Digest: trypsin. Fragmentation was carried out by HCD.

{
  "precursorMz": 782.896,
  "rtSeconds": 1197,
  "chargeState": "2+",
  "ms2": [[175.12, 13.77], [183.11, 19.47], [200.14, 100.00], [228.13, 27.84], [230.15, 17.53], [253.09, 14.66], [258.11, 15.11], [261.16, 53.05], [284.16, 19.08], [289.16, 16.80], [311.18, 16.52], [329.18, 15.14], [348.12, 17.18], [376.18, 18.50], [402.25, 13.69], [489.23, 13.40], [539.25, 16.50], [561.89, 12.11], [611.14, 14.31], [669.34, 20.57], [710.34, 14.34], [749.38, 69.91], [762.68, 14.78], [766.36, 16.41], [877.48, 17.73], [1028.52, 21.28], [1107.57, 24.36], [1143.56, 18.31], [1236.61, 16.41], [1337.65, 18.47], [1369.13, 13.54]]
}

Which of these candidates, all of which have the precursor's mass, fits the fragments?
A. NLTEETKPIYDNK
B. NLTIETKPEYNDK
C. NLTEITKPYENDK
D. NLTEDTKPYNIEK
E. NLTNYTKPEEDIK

The answer is A, NLTEETKPIYDNK. Count the b and y ions that match: 11 for A, 7 for B, 7 for C, 6 for D and 5 for E.

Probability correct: 99%
Fragment matches:
200.14	a2
749.38	y6
261.16	y2
228.13	b2
1107.57	y9
669.34	y11(2+)
376.18	y3
1337.65	y11
877.48	y7
230.15	int. TK
311.18	b3-H2O
539.25	y4
1236.61	y10
329.18	b3